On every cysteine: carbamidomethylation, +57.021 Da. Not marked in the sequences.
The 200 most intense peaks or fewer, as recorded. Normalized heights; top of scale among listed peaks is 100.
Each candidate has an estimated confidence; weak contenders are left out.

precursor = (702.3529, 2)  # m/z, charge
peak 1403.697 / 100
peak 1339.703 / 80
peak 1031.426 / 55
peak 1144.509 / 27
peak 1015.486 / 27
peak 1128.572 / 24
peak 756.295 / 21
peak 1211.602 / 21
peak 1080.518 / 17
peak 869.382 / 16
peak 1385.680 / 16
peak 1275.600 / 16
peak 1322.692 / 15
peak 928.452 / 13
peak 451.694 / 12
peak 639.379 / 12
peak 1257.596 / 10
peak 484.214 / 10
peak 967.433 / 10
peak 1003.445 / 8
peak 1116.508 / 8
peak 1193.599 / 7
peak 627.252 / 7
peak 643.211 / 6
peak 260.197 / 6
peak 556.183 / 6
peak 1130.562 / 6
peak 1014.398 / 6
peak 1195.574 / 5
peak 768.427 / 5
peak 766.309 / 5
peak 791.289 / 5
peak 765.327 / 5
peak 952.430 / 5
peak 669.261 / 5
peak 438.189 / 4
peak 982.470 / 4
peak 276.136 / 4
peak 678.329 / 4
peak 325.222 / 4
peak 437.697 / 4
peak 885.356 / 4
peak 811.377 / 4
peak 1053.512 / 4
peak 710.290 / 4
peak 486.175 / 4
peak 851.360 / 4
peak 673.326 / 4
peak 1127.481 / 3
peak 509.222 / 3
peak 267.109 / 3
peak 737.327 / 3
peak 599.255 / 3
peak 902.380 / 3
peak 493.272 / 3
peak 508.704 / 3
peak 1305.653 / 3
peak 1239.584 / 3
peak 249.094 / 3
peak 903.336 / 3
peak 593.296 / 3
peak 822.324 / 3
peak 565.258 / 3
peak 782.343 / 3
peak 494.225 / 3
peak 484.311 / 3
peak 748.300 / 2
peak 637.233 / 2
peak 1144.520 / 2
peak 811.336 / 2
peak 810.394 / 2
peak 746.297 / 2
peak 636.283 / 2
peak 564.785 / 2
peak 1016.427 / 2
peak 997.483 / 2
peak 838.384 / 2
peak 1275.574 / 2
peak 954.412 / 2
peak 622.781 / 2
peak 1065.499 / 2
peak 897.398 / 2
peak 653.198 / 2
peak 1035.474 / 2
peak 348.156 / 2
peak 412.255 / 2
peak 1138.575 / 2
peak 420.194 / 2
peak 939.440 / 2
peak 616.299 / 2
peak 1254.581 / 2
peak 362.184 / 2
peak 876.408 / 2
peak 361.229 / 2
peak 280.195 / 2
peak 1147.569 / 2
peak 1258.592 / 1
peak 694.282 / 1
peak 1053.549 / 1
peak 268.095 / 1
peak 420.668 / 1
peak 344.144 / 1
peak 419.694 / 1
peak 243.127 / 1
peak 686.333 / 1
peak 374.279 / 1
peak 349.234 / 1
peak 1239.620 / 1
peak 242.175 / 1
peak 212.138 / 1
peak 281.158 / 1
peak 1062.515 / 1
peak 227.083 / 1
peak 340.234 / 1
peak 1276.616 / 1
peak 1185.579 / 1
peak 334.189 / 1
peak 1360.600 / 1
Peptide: KM[Oxidation]LSCEHELLK
Confidence in the match: firm
Modified residues: oxidation on M2; Formula: C59H102N16O19S2; Calculated mass: 1402.6949 Da; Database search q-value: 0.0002; Protein: Cysteine-rich secretory protein 1 (Crisp1, Q03401); Position in protein: 220-230; Neutral mass: 1402.691 Da
Fragment ions: precursor 1403.70; b8 1031.43; b9 1144.51; y8 1015.49; y9 1128.57; y10-CH4SO 1211.60; b9-CH4SO 1080.52; y10 1275.60; y7 928.45; b7++ 451.69; y5 639.38; b10 1257.60; b8-CH4SO 967.43; a9 1116.51; b10-CH4SO 1193.60; y2 260.20; int CEHE 556.18; b8-NH3 1014.40; y6 768.43; b6 765.33; b2 276.14; b3-CH4SO 325.22; b7-NH3 885.36; b9-NH3 1127.48; a6 737.33; b7 902.38; int HELL 493.27; b10-H2O 1239.58; y4-H2O 484.31; b6-NH3 748.30; b5 636.28; y9++ 564.79; y8-H2O 997.48; b7-CH4SO 838.38; int M[Oxidation]LS 348.16; b4-CH4SO 412.26; a3 361.23; b10 iso1 1258.59; b2-CH4SO 212.14

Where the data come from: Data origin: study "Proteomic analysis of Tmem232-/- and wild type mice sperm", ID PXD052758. The material is from Mus musculus. Recorded for this sample: material: sperm from caudal epididymis; time: 8 weeks old; multiplexed genotypes: Tmem232 knockout and wild type. Proteolysis: trypsin. MS instrument: timsTOF Pro. Peaks come from MaxQuant's processed lists, in which most multiply charged fragments are given as 1+.